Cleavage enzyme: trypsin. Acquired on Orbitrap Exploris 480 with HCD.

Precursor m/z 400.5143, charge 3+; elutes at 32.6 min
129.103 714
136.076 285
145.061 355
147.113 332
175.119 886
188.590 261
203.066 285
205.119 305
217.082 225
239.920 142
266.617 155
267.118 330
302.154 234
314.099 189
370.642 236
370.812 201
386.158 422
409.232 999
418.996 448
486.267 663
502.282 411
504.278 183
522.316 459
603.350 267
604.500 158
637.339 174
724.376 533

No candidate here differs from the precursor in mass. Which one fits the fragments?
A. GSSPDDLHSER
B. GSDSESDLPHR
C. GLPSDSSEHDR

GSDSESDLPHR, listed as B. Matched fragment ions of the b and y series: 2 for A, 7 for B and 1 for C.

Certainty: 99%
Ion assignments: y1 at 175.119, y3 at 409.232, y3++ at 205.119, y4 at 522.316, y5 at 637.339, y6 at 724.376, b2 at 145.061